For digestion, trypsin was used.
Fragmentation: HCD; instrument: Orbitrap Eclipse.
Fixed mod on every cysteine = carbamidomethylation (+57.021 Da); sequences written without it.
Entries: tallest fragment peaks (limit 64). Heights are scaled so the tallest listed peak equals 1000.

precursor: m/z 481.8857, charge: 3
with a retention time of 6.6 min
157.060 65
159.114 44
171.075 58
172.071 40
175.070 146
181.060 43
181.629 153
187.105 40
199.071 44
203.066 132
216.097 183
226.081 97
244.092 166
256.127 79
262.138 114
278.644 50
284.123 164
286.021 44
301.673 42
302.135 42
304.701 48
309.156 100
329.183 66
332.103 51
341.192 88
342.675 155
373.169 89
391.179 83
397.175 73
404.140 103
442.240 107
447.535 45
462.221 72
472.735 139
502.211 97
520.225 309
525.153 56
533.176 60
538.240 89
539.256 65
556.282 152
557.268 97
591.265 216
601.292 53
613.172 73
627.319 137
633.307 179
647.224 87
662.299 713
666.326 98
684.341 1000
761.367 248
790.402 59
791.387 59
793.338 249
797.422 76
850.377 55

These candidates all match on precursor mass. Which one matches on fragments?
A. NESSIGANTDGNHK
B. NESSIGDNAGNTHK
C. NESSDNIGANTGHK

Best fit: C
Matching b and y ions: 2 for A, 5 for B and 11 for C.

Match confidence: confident
Fragment annotation: 684.341 y7, 216.097 a2, 244.092 b2, 342.675 y7(2+), 556.282 y5, 627.319 y6, 442.240 y4, 404.140 SSDN internal, 666.326 y7-18, 226.081 b2-18, 557.268 y11(2+), 341.192 y3, 647.224 b6, 797.422 y8, 539.256 y5-17, 278.644 y5(2+)
Likely co-fragmented peptide: GNCLEEDK (2+), giving 172.071 b2, 262.138 y2, 332.103 b3, 391.179 y3, 520.225 y4, 633.307 y5, 793.338 y6